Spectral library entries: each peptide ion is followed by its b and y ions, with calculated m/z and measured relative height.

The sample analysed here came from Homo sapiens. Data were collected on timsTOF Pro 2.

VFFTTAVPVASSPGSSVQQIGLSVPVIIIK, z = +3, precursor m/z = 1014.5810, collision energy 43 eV
260.197 42 y2
373.281 32 y3
486.365 39 y4
495.260 27 b4
596.308 28 b5
640.421 57 y12++
667.345 100 b6
682.486 27 y6
704.450 30 y13++
766.413 77 b7
781.555 19 y7
863.466 31 b8
868.587 33 y8
961.570 39 y19++
962.535 25 b9
981.671 25 y9
1005.086 51 y20++
1033.572 34 b10
1038.692 42 y10
1040.604 39 y21++
1120.604 48 b11
1138.665 50 y23++
1151.776 35 y11
1188.199 33 y24++
1207.636 39 b12
1274.241 30 y26++
1279.835 23 y12
1407.893 42 y13
1634.842 16 b17

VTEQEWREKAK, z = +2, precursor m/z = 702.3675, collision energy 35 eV
346.245 100 y3
631.389 73 y5
946.510 45 y7
1058.490 35 b8
1074.569 38 y8
1186.585 44 b9
1203.612 31 y9
1304.659 44 y10

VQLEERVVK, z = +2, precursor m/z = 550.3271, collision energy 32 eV
228.134 20 b2
246.181 20 y2
341.218 19 b3
470.261 18 b4
501.351 15 y4
630.393 23 y5
755.405 11 b6
759.436 37 y6
854.473 11 b7
872.520 100 y7
953.541 18 b8
1000.579 9 y8

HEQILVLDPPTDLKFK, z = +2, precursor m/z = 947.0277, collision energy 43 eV
395.167 95 b3
422.276 60 y3
621.336 62 b5
650.387 80 y5
720.404 100 b6
833.488 85 b7
945.540 88 y8
948.515 99 b8
1142.620 91 b10
1173.651 69 y10
1272.720 52 y11
1626.947 45 y14

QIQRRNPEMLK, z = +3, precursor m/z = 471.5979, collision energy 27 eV
260.197 5 y2
391.237 11 y3
398.730 39 b6++
444.242 18 y7++
511.778 100 b8++
522.293 18 y8++
577.298 98 b9++
586.322 22 y9++
617.333 9 y5
633.840 42 b10++
642.864 21 y10++
682.411 18 b5
887.477 9 y7
1153.589 15 b9

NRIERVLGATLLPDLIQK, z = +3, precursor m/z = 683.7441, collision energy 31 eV
501.340 52 y4
713.419 54 y6
717.433 95 b13++
774.946 70 b14++
826.503 94 y7
831.489 73 b15++
888.031 100 b16++
890.041 37 y16++
952.060 98 b17++

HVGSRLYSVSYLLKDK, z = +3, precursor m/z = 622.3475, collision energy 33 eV
237.135 41 b2
262.140 37 y2
308.705 30 y5++
325.690 27 b6++
390.235 25 y3
390.237 38 y6++
503.319 37 y4
543.788 31 b10++
616.403 13 y5
625.320 11 b11++
681.862 45 b12++
738.404 24 b13++
742.927 25 y12++
779.466 19 y6
786.443 19 y13++
802.451 36 b14++
814.954 100 y14++
859.965 23 b15++
864.488 62 y15++
866.498 19 y7
965.567 16 y8
999.537 17 b9
1052.599 20 y9
1086.569 30 b10
1249.632 19 b11
1362.716 11 b12
1475.801 16 b13